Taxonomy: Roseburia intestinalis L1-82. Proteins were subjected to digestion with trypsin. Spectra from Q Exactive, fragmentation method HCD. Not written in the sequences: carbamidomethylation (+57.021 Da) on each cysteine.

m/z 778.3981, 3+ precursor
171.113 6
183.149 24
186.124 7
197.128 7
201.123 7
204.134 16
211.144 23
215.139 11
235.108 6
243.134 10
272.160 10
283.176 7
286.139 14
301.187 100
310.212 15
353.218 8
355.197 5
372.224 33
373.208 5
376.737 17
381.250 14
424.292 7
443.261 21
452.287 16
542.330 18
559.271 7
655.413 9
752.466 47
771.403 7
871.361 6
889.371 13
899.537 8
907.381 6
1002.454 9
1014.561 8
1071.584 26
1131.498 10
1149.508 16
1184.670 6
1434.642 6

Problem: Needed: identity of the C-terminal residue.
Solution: K, lysine.

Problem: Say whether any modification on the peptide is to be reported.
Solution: No modification to report.

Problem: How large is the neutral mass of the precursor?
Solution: It comes to 2332.172 Da, via (m/z − 1.00728) × 3.

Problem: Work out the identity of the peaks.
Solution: 204.134 (y2 +GK), 301.187 (y3 +P), 372.224 (y4 +A), 443.261 (y5 +A), 542.330 (y6 +V), 655.413 (y7 +L), 752.466 (y8 +P), 376.737 (y8^2), 899.537 (y9 +F), 1014.561 (y10 +D), 1071.584 (y11 +G), 1184.670 (y12 +I), 272.160 (b3 +TGL), 373.208 (b4 +T), 559.271 (b6 +AD), 907.381 (b9 +CTS), 1149.508 (b11 +LE), 1434.642 (b14 +IGD), 186.124 (y2-H2O), 283.176 (y3-H2O), 355.197 (b4-H2O), 889.371 (b9-H2O), 1002.454 (b10-H2O), 1131.498 (b11-H2O), 171.113 (internal GL), 183.149 (internal PL-CO), 197.128 (internal LT-H2O), 201.123 (internal SL), 211.144 (internal PL), 215.139 (internal LT), 243.134 (internal LE), 286.139 (internal IGD), 310.212 (internal PLV), 381.250 (internal PLVA), 452.287 (internal PLVAA)

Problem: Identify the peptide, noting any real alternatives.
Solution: TGLTADCTSLEIGDFPLVAAPGK
Posterior probability: 98%
Also possible: none close